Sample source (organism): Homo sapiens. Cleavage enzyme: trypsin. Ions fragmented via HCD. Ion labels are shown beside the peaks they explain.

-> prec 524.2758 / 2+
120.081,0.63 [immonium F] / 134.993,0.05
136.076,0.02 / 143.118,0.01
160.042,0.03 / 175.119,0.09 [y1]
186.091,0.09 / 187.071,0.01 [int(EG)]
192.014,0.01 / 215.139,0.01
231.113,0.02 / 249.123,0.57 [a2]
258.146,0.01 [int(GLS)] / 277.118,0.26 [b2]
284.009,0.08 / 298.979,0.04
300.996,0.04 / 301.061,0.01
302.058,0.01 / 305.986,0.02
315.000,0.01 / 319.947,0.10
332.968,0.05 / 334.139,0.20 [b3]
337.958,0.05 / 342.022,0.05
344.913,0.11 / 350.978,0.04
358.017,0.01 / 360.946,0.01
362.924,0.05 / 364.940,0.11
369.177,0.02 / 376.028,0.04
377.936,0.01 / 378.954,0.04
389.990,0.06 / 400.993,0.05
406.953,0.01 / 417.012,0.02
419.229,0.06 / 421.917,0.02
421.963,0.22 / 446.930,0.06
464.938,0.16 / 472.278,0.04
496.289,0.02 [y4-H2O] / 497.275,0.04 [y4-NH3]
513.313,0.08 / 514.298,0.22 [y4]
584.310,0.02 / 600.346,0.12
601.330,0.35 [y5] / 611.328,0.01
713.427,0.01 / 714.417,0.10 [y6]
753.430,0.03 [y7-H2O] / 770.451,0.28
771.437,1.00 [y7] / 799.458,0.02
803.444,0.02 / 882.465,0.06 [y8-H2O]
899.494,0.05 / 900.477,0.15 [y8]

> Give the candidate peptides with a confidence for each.
FEGLSPLQ(deam)R - 0.99